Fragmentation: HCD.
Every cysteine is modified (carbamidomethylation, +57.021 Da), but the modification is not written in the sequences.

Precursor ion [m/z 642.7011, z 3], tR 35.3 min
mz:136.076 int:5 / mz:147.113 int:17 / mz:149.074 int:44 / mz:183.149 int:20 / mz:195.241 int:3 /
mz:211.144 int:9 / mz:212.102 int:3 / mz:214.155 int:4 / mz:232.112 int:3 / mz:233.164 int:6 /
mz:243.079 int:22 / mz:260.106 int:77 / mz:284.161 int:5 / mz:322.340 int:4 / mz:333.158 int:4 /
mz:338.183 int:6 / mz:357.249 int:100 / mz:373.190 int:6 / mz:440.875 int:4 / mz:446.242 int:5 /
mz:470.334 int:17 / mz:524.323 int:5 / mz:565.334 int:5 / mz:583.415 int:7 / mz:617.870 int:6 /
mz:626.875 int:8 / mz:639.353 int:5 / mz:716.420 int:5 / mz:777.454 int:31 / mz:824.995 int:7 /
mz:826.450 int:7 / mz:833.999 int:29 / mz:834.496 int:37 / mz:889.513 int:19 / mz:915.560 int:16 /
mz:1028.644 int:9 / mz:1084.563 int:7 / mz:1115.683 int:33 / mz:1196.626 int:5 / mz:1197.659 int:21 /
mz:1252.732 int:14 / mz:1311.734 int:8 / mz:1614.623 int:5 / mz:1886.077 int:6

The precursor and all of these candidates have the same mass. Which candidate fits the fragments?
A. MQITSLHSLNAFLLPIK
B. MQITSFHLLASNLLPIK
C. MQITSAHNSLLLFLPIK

Chosen: A (MQITSLHSLNAFLLPIK).

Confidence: 99%
Peak annotations: y1 = 147.113, int LP-CO = 183.149, int LP = 211.144, a2 = 232.112, b2-NH3 = 243.079, b2 = 260.106, int NAF = 333.158, int SLH = 338.183, y3 = 357.249, b3 = 373.190, int LNAF = 446.242, y4 = 470.334, y5 = 583.415, y11-H2O 2+ = 617.870, y11 2+ = 626.875, y14 2+ = 777.454, y15-H2O 2+ = 824.995, y15 2+ = 833.999, y15 2+ 13C = 834.496, y16-NH3 2+ = 889.513, y8 = 915.560, y9 = 1028.644, y10 = 1115.683, y11 = 1252.732